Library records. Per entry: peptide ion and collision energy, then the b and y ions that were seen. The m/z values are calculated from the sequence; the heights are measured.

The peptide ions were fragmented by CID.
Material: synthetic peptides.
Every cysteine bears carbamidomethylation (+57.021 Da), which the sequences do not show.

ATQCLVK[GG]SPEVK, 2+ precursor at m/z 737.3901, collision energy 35
	246.181 <110> "y2+"
	301.151 <20> "b3+"
	375.224 <20> "y3+"
	401.227 <10> "y6++"
	461.181 <60> "b4+"
	472.277 <470> "y4+"
	501.755 <20> "b8++"
	507.303 <20> "y8++"
	559.309 <999> "y5+"
	574.265 <170> "b5+"
	587.318 <70> "y9++"
	614.803 <40> "b10++"
	651.348 <120> "y10++"
	664.337 <30> "b11++"
	673.334 <360> "b6+"
	701.872 <100> "y11++"
	801.446 <879> "y6+"
	900.515 <500> "y7+"
	915.472 <480> "b7+"
	1002.504 <240> "b8+"
	1013.599 <140> "y8+"
	1099.556 <20> "b9+"
	1173.630 <230> "y9+"
	1228.599 <110> "b10+"
	1327.667 <170> "b11+"

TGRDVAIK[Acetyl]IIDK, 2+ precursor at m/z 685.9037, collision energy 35
	262.140 <270> "y2+"
	300.659 <20> "b6++"
	315.178 <70> "b3+"
	357.201 <70> "b7++"
	375.224 <370> "y3+"
	386.252 <20> "y6++"
	421.771 <20> "y7++"
	430.204 <210> "b4+"
	442.253 <310> "b8++"
	471.305 <30> "y8++"
	488.308 <300> "y4+"
	498.795 <260> "b9++"
	529.273 <100> "b5+"
	555.338 <110> "b10++"
	600.310 <200> "b6+"
	606.869 <60> "y10++"
	612.851 <120> "b11++"
	635.380 <50> "y11++"
	658.413 <360> "y5+"
	713.394 <529> "b7+"
	771.497 <120> "y6+"
	842.535 <200> "y7+"
	883.500 <909> "b8+"
	941.603 <170> "y8+"
	996.584 <999> "b9+"
	1056.630 <120> "y9+"
	1109.668 <819> "b10+"
	1224.695 <879> "b11+"

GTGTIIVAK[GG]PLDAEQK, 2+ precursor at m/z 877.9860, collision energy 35
	317.146 <20> "b4+"
	404.214 <20> "y3+"
	430.230 <40> "b5+"
	475.251 <110> "y4+"
	521.780 <10> "y8++"
	526.809 <50> "b10++"
	543.314 <60> "b6+"
	557.299 <30> "y9++"
	583.351 <20> "b11++"
	590.278 <60> "y5+"
	606.833 <90> "y10++"
	640.864 <20> "b12++"
	642.382 <70> "b7+"
	663.375 <50> "y11++"
	676.383 <10> "b13++"
	703.362 <50> "y6+"
	713.419 <70> "b8+"
	719.917 <80> "y12++"
	740.904 <30> "b14++"
	770.441 <30> "y13++"
	798.951 <50> "y14++"
	800.415 <999> "y7+"
	804.933 <70> "b15++"
	849.475 <60> "y15++"
	955.557 <559> "b9+"
	1042.553 <360> "y8+"
	1052.610 <20> "b10+"
	1113.590 <509> "y9+"
	1165.694 <60> "b11+"
	1212.658 <450> "y10+"
	1280.721 <70> "b12+"
	1325.742 <220> "y11+"
	1351.758 <30> "b13+"
	1438.826 <10> "y12+"
	1480.801 <50> "b14+"
	1608.859 <20> "b15+"

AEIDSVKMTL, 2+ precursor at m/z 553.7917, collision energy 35
	201.087 <250> "b2+"
	233.150 <180> "y2+"
	296.180 <20> "y5++"
	314.171 <90> "b3+"
	339.696 <30> "y6++"
	364.190 <70> "y3+"
	397.210 <20> "y7++"
	429.198 <140> "b4+"
	437.721 <30> "b8++"
	453.752 <230> "y8++"
	488.244 <999> "b9++"
	492.285 <330> "y4+"
	516.230 <110> "b5+"
	518.273 <40> "y9++"
	591.353 <160> "y5+"
	615.298 <200> "b6+"
	678.385 <300> "y6+"
	743.393 <70> "b7+"
	793.412 <480> "y7+"
	874.434 <280> "b8+"
	906.496 <529> "y8+"
	975.482 <410> "b9+"

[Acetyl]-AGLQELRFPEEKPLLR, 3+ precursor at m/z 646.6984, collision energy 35
	249.674 <10> "y4++"
	284.160 <70> "b3+"
	313.721 <30> "y5++"
	378.242 <60> "y6++"
	405.727 <10> "b7++"
	412.219 <10> "b4+"
	491.290 <140> "y8++"
	498.340 <460> "y4+"
	527.788 <10> "b9++"
	541.262 <80> "b5+"
	564.824 <80> "y9++"
	626.435 <90> "y5+"
	699.417 <340> "y11++"
	755.477 <140> "y6+"
	763.938 <519> "y12++"
	810.447 <140> "b7+"
	827.967 <999> "y13++"
	884.520 <70> "y7+"
	913.020 <110> "y15++"
	957.515 <110> "b8+"
	981.573 <70> "y8+"
	1128.641 <20> "y9+"
	1183.611 <70> "b10+"
	1312.653 <40> "b11+"

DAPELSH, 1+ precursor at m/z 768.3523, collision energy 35
	243.109 <110> "y2+"
	356.193 <110> "y3+"
	413.167 <50> "b4+"
	485.235 <20> "y4+"
	526.251 <120> "b5+"
	582.288 <999> "y5+"
	613.283 <230> "b6+"
	653.325 <789> "y6+"

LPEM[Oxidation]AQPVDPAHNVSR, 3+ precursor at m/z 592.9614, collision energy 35
	211.144 <27> "b2+"
	262.151 <27> "y2+"
	306.664 <337> "y5++"
	340.187 <27> "b3+"
	342.183 <40> "y6++"
	361.219 <67> "y3+"
	390.709 <999> "y7++"
	448.223 <135> "y8++"
	475.262 <216> "y4+"
	487.222 <67> "b4+"
	497.757 <27> "y9++"
	546.283 <337> "y10++"
	558.259 <94> "b5+"
	610.313 <13> "y11++"
	612.321 <216> "y5+"
	645.831 <108> "y12++"
	651.811 <40> "b12++"
	683.358 <108> "y6+"
	686.318 <297> "b6+"
	708.832 <27> "b13++"
	719.349 <121> "y13++"
	758.367 <121> "b14++"
	780.411 <243> "y7+"
	783.870 <216> "y14++"
	801.883 <40> "b15++"
	832.396 <108> "y15++"
	882.439 <67> "b8+"
	895.438 <135> "y8+"
	997.466 <418> "b9+"
	1091.559 <40> "y10+"
	1165.556 <27> "b11+"

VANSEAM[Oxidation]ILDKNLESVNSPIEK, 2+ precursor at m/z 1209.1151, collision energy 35
	486.292 <310> "y4+"
	501.230 <30> "b5+"
	572.267 <40> "b6+"
	573.324 <200> "y5+"
	651.822 <20> "b12++"
	679.370 <20> "y12++"
	687.367 <350> "y6+"
	719.303 <40> "b7+"
	772.885 <20> "b14++"
	786.436 <170> "y7+"
	793.425 <20> "y14++"
	816.401 <110> "b15++"
	832.387 <90> "b8+"
	865.935 <80> "b16++"
	873.468 <619> "y8+"
	922.957 <40> "b17++"
	945.471 <130> "b9+"
	959.004 <80> "y17++"
	966.473 <80> "b18++"
	1002.510 <250> "y9+"
	1014.999 <20> "b19++"
	1023.525 <90> "y18++"
	1060.498 <360> "b10+"
	1067.041 <90> "y19++"
	1071.541 <30> "b20++"
	1115.594 <290> "y10+"
	1124.062 <200> "y20++"
	1136.062 <70> "b21++"
	1159.581 <160> "y21++"
	1188.593 <60> "b11+"
	1229.637 <330> "y11+"
	1302.636 <80> "b12+"
	1357.732 <999> "y12+"
	1415.720 <140> "b13+"
	1472.759 <390> "y13+"
	1544.762 <220> "b14+"
	1585.843 <340> "y14+"
	1631.795 <50> "b15+"
	1698.927 <100> "y15+"
	1730.863 <140> "b16+"
	1844.906 <90> "b17+"
	1845.963 <150> "y16+"
	1917.000 <50> "y17+"
	1931.938 <70> "b18+"